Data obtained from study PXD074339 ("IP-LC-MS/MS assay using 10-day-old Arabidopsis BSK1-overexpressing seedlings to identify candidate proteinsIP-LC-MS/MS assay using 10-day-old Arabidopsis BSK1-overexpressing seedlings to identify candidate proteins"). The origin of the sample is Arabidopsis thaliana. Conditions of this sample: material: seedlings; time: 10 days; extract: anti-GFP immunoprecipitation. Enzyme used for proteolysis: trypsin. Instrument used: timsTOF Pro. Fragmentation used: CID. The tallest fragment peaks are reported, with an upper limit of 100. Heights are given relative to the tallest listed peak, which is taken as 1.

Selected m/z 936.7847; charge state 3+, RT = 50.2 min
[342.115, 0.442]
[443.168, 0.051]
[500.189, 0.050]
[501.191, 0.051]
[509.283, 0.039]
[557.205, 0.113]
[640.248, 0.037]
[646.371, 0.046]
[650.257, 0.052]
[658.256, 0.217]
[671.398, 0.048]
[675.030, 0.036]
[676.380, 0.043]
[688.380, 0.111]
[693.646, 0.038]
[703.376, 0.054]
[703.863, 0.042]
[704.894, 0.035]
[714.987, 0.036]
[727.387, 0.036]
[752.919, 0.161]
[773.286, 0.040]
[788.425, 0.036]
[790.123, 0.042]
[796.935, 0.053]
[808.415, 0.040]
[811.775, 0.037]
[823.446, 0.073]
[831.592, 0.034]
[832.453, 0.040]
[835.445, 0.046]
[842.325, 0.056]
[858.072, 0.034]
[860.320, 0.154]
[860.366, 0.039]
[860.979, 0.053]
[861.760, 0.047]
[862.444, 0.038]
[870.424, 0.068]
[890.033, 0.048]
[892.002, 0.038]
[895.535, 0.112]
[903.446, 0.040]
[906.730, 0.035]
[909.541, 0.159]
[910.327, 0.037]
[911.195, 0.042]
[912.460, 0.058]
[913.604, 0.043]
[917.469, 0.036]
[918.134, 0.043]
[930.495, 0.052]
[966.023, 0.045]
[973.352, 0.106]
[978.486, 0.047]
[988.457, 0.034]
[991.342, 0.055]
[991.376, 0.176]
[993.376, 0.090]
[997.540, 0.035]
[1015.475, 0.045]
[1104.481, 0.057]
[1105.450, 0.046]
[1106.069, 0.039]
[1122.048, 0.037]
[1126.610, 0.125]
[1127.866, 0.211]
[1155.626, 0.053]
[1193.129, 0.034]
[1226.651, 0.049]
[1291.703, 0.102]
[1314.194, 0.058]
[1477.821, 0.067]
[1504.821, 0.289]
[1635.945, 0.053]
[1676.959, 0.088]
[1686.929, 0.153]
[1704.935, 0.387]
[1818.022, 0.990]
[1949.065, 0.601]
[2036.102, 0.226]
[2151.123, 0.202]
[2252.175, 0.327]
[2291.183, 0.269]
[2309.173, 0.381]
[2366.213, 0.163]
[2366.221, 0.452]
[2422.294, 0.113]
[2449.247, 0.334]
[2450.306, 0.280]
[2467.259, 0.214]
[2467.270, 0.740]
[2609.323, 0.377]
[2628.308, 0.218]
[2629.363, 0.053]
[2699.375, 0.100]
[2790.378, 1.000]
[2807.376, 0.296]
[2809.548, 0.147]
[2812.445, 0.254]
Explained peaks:
y(2) 342.115
y(3) 443.168
y(4) 500.189
y(5) 557.205
y(6) 658.256
y(7) 773.286
y(8) 860.320
b(12) 1291.703
b(13)^2 703.376
b(14) 1504.821
b(14)^2 752.919
b(16) 1704.935
b(17) 1818.022
b(18) 1949.065
b(19) 2036.102
b(20) 2151.123
b(21) 2252.175
b(22) 2309.173
b(23) 2366.213
b(24) 2467.259
y(6)-H2O 640.248
y(9)-H2O 973.352
b(10)-H2O 997.540
b(16)-H2O 1686.929
b(18)-H2O^2 966.023
b(22)-H2O 2291.183
b(24)-H2O 2449.247
Call: TVDKSTGKPTLYNVSLIMSDTGGTC(cam)Y
Reliability: 90%
Next best: -
PTMs: carbamidomethylation on C25
Calculated mass: 2807.3357 Da
Intensity explained: 45%
Cleavages seen: 12 of 25